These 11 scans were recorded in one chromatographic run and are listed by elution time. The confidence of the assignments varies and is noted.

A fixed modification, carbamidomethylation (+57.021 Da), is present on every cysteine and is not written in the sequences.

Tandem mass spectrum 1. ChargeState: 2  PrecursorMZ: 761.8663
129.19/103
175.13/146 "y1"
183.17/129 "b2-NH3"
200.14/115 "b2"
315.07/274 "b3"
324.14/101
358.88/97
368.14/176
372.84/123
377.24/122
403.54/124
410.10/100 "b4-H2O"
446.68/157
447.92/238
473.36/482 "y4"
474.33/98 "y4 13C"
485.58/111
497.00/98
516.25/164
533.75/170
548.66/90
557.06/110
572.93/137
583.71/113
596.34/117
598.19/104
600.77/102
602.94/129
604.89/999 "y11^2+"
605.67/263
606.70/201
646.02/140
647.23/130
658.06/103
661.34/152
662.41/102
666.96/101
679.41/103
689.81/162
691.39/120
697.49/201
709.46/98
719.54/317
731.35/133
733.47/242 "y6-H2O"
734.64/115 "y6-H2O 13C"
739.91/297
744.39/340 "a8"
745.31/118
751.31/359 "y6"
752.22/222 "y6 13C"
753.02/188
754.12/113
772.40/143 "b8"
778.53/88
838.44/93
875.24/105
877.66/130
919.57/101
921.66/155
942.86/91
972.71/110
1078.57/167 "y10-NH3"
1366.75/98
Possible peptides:
- AQDLSAADYDAARR 0.90

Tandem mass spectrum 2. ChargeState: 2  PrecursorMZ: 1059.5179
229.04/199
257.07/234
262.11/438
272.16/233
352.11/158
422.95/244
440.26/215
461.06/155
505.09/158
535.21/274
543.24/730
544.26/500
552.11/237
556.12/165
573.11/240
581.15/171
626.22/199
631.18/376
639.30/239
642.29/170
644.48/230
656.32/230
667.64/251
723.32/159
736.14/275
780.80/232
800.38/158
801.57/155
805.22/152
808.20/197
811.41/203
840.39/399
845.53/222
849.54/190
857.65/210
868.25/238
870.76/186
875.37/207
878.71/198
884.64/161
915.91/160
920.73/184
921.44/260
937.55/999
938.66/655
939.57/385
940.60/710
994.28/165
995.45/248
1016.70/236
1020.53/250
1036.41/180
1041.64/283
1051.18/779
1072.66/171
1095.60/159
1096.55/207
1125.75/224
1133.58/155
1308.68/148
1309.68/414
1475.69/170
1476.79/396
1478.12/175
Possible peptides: no confident match

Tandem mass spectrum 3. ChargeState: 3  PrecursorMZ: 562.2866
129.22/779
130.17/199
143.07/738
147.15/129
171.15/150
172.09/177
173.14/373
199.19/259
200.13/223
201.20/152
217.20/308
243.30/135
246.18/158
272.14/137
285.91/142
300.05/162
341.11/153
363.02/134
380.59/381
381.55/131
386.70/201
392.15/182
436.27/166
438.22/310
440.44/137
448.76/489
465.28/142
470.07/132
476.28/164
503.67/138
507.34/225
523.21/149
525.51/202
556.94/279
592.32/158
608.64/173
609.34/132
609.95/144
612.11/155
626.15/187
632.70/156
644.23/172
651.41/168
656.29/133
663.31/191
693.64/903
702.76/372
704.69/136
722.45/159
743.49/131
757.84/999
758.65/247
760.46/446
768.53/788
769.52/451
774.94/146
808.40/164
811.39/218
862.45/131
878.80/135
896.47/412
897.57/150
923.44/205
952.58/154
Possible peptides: unknown

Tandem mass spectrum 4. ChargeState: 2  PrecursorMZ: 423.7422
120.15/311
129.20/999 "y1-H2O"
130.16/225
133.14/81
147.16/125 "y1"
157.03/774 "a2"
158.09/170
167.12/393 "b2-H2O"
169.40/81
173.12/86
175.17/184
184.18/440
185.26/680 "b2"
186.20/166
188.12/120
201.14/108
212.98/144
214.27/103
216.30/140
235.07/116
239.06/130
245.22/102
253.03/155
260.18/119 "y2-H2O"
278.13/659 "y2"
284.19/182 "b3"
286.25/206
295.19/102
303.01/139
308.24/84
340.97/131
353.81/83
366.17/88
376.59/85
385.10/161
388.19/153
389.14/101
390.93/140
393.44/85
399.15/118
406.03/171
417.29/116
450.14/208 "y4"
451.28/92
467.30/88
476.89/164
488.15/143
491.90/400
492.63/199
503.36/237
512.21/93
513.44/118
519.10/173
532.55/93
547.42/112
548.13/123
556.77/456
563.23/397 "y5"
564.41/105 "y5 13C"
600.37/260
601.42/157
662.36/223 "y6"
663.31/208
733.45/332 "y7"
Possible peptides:
- IAVLGDMK 0.99

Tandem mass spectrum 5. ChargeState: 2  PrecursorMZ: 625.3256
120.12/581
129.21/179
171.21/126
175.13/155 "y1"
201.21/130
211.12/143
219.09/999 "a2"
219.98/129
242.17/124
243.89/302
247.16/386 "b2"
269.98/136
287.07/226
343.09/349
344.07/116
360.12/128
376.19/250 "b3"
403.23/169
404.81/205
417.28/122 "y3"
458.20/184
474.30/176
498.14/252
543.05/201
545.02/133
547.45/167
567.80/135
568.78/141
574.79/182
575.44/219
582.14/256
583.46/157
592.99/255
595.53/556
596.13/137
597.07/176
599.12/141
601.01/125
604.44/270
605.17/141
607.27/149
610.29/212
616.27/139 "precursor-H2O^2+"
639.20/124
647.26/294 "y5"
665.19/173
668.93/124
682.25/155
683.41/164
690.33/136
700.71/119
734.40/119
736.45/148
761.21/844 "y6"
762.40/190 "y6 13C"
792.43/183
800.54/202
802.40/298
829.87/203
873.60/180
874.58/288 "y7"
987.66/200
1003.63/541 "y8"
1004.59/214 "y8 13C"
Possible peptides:
- FVELNTEIER 0.90

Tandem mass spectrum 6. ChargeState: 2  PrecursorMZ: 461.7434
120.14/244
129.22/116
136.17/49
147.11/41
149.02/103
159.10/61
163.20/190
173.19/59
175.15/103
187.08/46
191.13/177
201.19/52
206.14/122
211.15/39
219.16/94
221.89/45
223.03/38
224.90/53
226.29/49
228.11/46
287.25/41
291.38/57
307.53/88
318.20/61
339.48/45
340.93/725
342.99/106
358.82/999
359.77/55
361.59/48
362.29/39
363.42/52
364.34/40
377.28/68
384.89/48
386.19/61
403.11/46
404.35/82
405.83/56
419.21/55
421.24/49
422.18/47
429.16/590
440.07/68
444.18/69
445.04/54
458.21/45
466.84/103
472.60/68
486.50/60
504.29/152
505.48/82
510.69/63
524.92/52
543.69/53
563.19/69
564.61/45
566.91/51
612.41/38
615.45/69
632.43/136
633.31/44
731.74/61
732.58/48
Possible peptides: unassigned

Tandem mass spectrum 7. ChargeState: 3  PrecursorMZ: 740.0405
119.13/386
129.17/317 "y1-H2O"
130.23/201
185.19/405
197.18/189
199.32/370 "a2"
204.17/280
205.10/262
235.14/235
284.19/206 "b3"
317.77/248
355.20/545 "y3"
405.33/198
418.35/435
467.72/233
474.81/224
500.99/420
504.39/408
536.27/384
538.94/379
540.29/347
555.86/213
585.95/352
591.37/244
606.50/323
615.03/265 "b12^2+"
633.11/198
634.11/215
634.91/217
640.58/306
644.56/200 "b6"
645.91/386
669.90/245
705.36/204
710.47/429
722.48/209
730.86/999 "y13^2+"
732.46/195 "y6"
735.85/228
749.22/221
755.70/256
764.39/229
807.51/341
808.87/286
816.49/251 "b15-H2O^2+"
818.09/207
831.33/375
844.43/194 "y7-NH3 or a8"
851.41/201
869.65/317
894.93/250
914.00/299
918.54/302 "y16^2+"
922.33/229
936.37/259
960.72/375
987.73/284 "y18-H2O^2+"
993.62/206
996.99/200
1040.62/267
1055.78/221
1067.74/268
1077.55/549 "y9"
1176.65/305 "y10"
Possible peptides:
- LIGVCTDLGLVSEEYDVHAK 0.90

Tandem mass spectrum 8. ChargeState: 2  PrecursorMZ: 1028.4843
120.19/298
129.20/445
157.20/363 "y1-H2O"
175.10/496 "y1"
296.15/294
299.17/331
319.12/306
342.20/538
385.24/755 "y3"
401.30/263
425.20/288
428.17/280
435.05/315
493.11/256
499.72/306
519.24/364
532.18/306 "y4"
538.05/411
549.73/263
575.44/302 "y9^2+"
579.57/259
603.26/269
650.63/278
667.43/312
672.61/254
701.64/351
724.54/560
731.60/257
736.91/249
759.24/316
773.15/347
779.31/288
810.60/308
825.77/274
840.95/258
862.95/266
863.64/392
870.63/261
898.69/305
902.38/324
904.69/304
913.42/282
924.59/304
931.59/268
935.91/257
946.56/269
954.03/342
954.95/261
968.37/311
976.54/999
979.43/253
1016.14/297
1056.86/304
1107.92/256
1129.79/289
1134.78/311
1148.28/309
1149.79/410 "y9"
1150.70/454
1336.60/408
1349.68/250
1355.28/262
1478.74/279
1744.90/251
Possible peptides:
- FASCIAAGESWQDTFPLR 0.55
- something else 0.45

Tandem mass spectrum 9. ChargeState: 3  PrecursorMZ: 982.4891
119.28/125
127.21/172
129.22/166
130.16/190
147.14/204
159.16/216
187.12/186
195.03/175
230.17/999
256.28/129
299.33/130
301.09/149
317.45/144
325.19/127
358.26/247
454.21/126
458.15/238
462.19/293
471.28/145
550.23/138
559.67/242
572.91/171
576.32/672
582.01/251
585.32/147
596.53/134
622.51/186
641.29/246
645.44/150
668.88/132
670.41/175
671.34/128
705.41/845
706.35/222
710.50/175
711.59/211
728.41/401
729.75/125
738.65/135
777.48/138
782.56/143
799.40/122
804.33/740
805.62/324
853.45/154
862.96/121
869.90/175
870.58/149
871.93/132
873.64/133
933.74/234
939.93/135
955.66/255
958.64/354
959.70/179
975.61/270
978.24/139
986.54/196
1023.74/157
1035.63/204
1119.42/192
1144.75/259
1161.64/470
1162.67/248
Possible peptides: not identified

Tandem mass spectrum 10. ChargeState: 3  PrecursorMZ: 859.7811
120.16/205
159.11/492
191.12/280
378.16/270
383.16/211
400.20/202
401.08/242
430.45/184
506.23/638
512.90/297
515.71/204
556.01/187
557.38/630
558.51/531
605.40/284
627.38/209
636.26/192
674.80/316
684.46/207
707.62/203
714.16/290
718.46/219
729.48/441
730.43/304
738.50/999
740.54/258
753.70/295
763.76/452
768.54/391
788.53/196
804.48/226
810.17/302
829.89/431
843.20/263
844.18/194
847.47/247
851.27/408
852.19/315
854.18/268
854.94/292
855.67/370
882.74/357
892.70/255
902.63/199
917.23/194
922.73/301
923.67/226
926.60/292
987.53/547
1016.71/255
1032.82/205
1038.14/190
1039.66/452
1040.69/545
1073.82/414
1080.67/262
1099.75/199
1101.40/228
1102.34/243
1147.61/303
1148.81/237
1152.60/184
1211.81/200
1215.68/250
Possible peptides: no reliable match

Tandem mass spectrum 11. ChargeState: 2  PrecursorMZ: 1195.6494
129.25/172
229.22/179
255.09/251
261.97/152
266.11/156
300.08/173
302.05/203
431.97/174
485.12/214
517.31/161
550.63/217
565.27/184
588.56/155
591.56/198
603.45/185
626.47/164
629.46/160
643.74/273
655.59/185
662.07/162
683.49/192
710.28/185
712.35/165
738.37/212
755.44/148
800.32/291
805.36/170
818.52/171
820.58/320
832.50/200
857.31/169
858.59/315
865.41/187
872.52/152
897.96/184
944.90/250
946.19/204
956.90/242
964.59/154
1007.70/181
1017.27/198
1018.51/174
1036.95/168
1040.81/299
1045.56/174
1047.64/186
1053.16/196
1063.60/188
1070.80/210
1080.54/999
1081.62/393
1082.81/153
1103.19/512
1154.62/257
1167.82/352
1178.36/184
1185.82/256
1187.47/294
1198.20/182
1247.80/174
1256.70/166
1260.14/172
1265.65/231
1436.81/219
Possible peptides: no confident match

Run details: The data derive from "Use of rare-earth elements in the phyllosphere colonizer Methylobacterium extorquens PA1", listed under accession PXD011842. The sample comes from Methylorubrum extorquens PA1. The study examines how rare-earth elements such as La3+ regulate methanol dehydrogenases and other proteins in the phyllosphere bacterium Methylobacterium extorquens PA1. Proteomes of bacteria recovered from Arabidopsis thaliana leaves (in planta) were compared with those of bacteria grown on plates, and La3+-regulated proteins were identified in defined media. Experimental condition: strain: PA1; material: bacterial cells. The sample was digested using trypsin. Measured on Orbitrap Fusion (HCD). Fragment tolerance: 0.5 m/z.